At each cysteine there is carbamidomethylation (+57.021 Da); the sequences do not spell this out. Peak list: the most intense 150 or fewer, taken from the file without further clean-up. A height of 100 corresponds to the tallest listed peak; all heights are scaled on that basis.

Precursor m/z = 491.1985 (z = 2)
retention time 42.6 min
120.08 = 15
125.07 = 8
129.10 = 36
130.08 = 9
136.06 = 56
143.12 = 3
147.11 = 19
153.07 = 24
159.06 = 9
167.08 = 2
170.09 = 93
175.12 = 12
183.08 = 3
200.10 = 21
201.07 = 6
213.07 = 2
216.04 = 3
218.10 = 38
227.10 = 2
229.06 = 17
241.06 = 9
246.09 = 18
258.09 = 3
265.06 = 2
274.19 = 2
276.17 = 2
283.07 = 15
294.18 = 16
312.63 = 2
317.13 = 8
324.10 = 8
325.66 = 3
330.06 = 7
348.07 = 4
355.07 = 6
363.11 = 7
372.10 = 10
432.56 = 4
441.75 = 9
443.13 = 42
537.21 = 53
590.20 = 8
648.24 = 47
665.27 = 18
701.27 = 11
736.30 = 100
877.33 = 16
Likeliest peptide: NMAQY(+79.97)FK (almost certain, 99%)
Modifications: phosphorylation on Y5; Chemical formula: C41H61N10O14PS; Calculated monoisotopic mass: 980.3827 Da; Error: -0.3 ppm; Share of listed intensity explained: 59%; Bonds covered: 5 of 6; Neutral mass: 980.382 Da; Order not fixed by the main ion series: N1-M2
Annotation: 147.11: y1 +K | 294.18: y2 +F | 537.21: y3 +Y(+79.97) | 665.27: y4 +Q | 736.30: y5 +A | 246.09: b2 +NM | 317.13: b3 +A | 129.10: y1-H2O | 130.08: y1-NH3 | 276.17: y2-H2O | 648.24: y4-NH3 | 229.06: b2-NH3 | 218.10: a2 | 200.10: internal AQ | 372.10: internal QY(+79.97) | 443.13: internal AQY(+79.97) | 590.20: internal AQY(+79.97)F | 120.08: immonium F | 216.04: immonium Y(ph)

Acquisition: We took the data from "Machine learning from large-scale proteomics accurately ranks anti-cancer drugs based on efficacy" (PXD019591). The biological source of the sample is Homo sapiens. Sample conditions: material: cancer cell line. Protease used: trypsin. Instrument: Q Exactive Plus.